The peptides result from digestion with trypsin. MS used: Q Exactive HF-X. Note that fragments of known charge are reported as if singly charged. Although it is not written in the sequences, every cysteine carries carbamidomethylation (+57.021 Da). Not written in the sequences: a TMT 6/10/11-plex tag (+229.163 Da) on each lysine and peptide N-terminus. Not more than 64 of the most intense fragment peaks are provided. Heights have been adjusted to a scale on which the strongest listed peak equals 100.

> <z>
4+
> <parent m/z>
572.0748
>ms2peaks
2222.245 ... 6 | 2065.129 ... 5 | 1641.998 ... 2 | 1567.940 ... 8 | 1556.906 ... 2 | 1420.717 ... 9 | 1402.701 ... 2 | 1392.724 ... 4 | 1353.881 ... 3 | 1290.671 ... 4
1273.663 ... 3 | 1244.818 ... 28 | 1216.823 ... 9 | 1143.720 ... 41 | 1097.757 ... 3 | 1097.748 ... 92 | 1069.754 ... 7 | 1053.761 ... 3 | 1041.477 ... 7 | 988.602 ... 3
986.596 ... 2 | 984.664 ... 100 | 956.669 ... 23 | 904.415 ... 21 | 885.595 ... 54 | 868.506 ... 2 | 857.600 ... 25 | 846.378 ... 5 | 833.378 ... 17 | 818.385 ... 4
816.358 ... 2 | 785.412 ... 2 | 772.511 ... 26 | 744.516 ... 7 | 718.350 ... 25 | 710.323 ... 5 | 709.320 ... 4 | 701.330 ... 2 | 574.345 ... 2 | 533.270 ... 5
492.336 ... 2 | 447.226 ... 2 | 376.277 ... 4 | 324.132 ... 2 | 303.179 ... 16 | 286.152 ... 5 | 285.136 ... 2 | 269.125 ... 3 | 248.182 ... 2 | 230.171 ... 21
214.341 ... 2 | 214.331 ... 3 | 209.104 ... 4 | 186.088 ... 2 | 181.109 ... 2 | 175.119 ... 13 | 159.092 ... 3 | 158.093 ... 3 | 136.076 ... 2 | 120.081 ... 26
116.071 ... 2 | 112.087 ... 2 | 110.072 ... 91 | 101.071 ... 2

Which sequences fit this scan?
#1 KGQLVLFHADGQTEQR	0.99

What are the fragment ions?
immonium Q 101.071
immonium H 110.072
immonium R-NH3 112.087
immonium F 120.081
y1-NH3 158.093
y1 175.119
HA-CO internal 181.109
GQ internal 186.088
HA internal 209.104
whole tag 230.171
FH internal 285.136
y2-NH3 286.152
y2 303.179
HAD internal 324.132
y4 533.270
y6-NH3 701.330
y6 718.350
a3 744.516
b3 772.511
y7-NH3 816.358
y7 833.378
a4 857.600
b12-NH3^2+ 868.506
b4 885.595
y8 904.415
a5 956.669
b5 984.664
y9 1041.477
a6 1069.754
b6 1097.748
a7 1216.823
b7 1244.818
b10 1567.940

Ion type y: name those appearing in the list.
y1, y2, y4, y6, y7, y8 and y9.